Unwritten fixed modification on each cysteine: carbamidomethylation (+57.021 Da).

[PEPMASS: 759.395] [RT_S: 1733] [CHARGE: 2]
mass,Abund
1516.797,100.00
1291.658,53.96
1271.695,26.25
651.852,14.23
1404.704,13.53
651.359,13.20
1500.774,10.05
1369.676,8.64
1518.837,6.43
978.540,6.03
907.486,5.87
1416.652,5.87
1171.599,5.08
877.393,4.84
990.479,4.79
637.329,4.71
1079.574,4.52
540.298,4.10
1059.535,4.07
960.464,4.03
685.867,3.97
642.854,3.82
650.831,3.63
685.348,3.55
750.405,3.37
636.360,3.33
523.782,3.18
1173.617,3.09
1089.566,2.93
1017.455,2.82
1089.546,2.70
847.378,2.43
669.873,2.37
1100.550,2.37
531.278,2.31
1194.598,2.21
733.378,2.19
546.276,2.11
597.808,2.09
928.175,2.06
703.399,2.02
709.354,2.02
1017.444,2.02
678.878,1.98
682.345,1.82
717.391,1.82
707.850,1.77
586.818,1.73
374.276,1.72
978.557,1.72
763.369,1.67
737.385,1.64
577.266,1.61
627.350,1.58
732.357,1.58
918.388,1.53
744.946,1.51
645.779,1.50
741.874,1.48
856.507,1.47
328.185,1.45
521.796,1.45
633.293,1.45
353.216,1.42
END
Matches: {"INPNTAGFEAEVKK": 0.90}
Calculated mass: 1516.7886 Da
Explained intensity: 12%
Bonds covered: 6 of 13
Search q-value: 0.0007
Species: Chryseobacterium nematophagum
Observed mass: 1516.775 Da
Order not shown by the fragments: N2-N4, G7-F8, E9-E11, V12-K14
Peak annotations:
374.276 → y3
531.278 → y10-H2O^2
540.298 → y10^2
637.329 → y12-NH3^2
703.399 → y6
750.405 → parent-H2O^2
907.486 → y8
978.540 → y9
1079.574 → y10
1404.704 → y13

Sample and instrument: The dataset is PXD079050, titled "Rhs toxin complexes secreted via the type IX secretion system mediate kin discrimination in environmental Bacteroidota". Organism(s): Chryseobacterium nematophagum. Sample details: material: culture supernatant (secreted proteins); time: overnight culture; extract: TCA precipitation. Proteolysis: trypsin. Tandem mass spectra were obtained on timsTOF HT.